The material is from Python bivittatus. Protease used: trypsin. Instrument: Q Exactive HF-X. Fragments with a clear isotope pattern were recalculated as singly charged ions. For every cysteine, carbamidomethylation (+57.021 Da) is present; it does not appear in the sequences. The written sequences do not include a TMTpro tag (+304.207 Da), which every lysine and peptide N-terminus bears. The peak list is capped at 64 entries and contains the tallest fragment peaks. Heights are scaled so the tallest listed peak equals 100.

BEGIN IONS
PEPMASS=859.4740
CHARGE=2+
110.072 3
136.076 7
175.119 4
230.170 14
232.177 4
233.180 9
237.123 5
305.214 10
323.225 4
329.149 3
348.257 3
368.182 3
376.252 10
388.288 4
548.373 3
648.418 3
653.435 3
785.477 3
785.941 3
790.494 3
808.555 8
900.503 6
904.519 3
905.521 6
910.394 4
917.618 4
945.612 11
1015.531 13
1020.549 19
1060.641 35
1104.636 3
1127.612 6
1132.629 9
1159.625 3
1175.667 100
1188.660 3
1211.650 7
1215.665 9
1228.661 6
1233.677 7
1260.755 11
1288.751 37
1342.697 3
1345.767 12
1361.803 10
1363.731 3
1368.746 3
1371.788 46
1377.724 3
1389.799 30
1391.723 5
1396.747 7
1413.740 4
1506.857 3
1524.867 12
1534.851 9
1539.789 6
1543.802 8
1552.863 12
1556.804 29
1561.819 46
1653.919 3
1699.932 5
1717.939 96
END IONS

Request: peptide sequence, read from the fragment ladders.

In neutral form, the 2+ precursor at m/z 859.4740 has a mass of 1716.933 Da.

From the C-terminus, the y series, with water plus one proton (19.018) as its origin:
y2 329.149: +310.131 = possibly F + Y (order not shown)
y(n) 910.394: +581.245 = residues not identified by this step
y(n) 1342.697: +432.303 = K(+304.21)
What remains between the final y ion and the whole peptide (MH+)? 375.24 = A with the terminal +304.21

b ladder, starting at 1.007 for a proton, read from the N-terminus:
b1 376.252: +375.245 = A with the terminal +304.21
b2 808.555: +432.303 = K(+304.21)
b3 945.612: +137.057 = H
b4 1060.641: +115.029 = D
b5 1175.667: +115.026 = D
b6 1288.751: +113.084 = L/I
b7 1389.799: +101.048 = T
b8 1552.863: +163.064 = Y
MH+ - H2O - last b ion: 147.07 = F

The match is the peptide AKHDDLTYF. Its calculated mass is 1716.933 Da. The ladders do not distinguish L from I.

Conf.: secure, 99%
Peak labels: 110.072 = H immonium | 136.076 = Y immonium | 305.214 = tag ion | 329.149 = y2 | 348.257 = a1 | 376.252 = b1 | 808.555 = b2 | 910.394 = y7 | 917.618 = a3 | 945.612 = b3 | 1060.641 = b4 | 1175.667 = b5 | 1260.755 = a6 | 1288.751 = b6 | 1342.697 = y8 | 1361.803 = a7 | 1371.788 = b7-H2O | 1389.799 = b7 | 1524.867 = a8 | 1534.851 = b8-H2O | 1552.863 = b8 | 1717.939 = p